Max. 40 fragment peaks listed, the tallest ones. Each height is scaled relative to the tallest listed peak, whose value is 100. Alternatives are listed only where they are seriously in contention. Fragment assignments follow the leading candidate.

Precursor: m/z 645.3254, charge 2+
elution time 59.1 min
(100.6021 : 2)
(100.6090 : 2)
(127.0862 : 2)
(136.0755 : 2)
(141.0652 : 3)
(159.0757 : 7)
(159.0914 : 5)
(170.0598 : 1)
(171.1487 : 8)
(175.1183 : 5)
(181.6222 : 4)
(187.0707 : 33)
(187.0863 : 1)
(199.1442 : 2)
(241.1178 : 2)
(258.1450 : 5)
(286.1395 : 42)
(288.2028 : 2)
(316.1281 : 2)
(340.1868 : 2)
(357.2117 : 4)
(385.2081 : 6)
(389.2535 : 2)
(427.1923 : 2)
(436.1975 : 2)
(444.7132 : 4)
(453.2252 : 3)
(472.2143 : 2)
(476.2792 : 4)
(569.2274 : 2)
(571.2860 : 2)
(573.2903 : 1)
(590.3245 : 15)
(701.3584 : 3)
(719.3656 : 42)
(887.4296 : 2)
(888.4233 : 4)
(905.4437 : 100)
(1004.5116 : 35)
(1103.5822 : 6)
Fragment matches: 175.1183 (y1), 288.2028 (y2), 389.2535 (y3), 476.2792 (y4), 590.3245 (y5), 719.3656 (y6), 905.4437 (y7), 453.2252 (y7(2+)), 1004.5116 (y8), 1103.5822 (y9), 187.0707 (b2), 286.1395 (b3), 385.2081 (b4), 571.2860 (b5), 701.3584 (y6-H2O), 887.4296 (y7-H2O), 888.4233 (y7-NH3), 444.7132 (y7-NH3(2+)), 159.0757 (a2), 258.1450 (a3), 357.2117 (a4), 171.1487 (int VV-CO), 199.1442 (int VV), 316.1281 (int WE), 159.0914 (immonium W)
Potential peptides:
1) GEVVWENSTLR	99%
PTMs: none; Monoisotopic mass: 1288.6412 Da; Explained intensity: 92%; Peptide ends: one end was not made by the enzyme; Residues whose order the peaks leave open: G1-E2

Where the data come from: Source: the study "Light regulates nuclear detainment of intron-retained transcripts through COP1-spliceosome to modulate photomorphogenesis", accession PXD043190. In terms of species, the sample is from Arabidopsis thaliana. Sample conditions: genotype: DCS2 overexpression (YFP tag); treatment: immunoprecipitation bait DCS2 (YFP tag). Peptides were produced with trypsin as the protease. Instrument: Orbitrap Fusion; fragmentation: HCD.